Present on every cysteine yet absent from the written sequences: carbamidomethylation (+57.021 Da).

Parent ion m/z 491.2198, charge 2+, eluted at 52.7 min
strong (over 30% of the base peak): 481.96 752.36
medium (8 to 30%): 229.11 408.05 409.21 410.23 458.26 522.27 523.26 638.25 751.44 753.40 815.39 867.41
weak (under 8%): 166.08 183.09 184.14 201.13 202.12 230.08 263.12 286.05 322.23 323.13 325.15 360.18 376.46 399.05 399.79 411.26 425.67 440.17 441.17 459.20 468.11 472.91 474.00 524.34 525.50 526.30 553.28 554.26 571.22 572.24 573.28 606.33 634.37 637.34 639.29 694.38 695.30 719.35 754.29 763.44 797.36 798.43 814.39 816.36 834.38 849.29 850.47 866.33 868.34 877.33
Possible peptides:
#1 DINDNFPF: firm
PTMs: none
Elemental formula: C45H60N10O15
Explained intensity: 39%
Bond coverage: 5 of 7
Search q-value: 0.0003
Taxon: Homo sapiens
Labelled peaks:
y1 166.08
a2 201.13
b2 229.11
y2 263.12
b3-H2O 325.15
y3 410.23
y3 M+1 411.26
b4-H2O 440.17
b4-NH3 441.17
b4 458.26
p-H2O++ 481.96
b5-H2O 554.26
b5 572.24
b5 M+1 573.28
b6 719.35
b7 816.36

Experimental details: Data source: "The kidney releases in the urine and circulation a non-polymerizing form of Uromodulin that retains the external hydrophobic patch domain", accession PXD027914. The sample derives from Homo sapiens. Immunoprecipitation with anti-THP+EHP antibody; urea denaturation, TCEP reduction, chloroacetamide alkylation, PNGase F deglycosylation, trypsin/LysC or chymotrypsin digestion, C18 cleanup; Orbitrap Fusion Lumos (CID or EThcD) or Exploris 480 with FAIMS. Recorded for this sample: method: Orbitrap Fusion Lumos, chymotrypsin digest, CID. Protease used: chymotrypsin. The data were collected using CID fragmentation. MS2 resolution: low (0.5 m/z tolerance).